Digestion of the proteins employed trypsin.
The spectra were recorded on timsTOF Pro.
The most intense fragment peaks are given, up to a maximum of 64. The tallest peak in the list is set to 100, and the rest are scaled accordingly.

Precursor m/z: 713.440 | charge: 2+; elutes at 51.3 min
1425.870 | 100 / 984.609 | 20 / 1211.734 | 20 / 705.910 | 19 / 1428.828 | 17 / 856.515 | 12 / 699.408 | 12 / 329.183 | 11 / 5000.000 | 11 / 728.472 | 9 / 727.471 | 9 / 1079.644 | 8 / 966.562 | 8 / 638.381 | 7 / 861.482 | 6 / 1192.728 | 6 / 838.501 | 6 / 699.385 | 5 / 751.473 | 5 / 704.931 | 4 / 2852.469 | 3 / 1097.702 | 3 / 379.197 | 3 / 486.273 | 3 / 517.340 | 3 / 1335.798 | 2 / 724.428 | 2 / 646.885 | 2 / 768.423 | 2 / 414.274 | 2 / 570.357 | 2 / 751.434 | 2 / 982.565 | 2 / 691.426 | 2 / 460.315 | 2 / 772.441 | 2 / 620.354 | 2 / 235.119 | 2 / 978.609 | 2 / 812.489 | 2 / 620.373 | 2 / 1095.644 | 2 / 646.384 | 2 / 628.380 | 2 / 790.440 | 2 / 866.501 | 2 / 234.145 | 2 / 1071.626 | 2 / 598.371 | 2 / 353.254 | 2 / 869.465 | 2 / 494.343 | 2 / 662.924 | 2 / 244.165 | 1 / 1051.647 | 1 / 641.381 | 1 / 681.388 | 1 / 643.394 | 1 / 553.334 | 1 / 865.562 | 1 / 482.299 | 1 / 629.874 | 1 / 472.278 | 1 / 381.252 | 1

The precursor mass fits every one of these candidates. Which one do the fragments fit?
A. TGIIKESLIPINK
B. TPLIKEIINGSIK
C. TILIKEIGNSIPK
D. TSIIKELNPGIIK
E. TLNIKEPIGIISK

Choose E, TLNIKEPIGIISK. The number of matched b and y ions is 1 for A, 2 for B, 3 for C, 1 for D and 15 for E.

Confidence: almost certain, 99%
Peak labels: [(234.145, "y2"), (329.183, "b3"), (381.252, "int(PIGI)"), (460.315, "y4"), (517.340, "y5"), (553.334, "b5-17"), (570.357, "b5"), (662.924, "y12^2"), (681.388, "b6-18"), (699.408, "b6"), (704.931, "prec-17^2"), (727.471, "y7"), (838.501, "y8-18"), (856.515, "y8"), (966.562, "b9"), (984.609, "y9"), (1051.647, "a10"), (1079.644, "b10"), (1097.702, "y10"), (1192.728, "b11"), (1211.734, "y11"), (1425.870, "prec")]